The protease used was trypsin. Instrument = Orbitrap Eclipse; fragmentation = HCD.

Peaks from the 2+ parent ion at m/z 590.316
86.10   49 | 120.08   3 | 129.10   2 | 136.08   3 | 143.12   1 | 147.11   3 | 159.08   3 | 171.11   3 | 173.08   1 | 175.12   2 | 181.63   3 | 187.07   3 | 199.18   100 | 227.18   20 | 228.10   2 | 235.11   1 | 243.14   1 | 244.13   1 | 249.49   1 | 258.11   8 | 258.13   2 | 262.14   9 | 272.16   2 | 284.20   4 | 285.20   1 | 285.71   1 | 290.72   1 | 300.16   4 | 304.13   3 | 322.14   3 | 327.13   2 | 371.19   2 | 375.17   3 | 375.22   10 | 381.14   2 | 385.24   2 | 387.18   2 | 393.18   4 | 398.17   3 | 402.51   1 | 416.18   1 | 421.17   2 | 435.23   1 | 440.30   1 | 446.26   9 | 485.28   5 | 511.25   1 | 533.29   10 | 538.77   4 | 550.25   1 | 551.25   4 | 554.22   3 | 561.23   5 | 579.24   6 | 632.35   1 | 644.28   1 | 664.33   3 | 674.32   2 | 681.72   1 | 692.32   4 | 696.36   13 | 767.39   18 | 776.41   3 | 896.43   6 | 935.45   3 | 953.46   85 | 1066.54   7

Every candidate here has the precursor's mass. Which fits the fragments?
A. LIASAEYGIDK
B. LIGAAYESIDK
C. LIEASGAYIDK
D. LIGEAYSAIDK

LIGEAYSAIDK, labeled D.

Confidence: almost certain, 99%
Assigned peaks: 86.10 [L/I immonium], 129.10 [y1-H2O], 136.08 [Y immonium], 143.12 [internal IG-CO], 147.11 [y1], 159.08 [internal SA], 171.11 [internal IG], 187.07 [internal GE], 199.18 [a2], 227.18 [b2], 235.11 [internal AY], 244.13 [y2-H2O], 258.11 [internal GEA], 262.14 [y2], 284.20 [b3], 300.16 [internal IGE], 304.13 [internal AYS-H2O], 322.14 [internal AYS], 371.19 [internal IGEA], 375.22 [y3], 387.18 [internal SAID], 393.18 [internal AYSA], 446.26 [y4], 533.29 [y5], 696.36 [y6], 767.39 [y7], 896.43 [y8], 935.45 [y9-H2O], 953.46 [y9], 1066.54 [y10]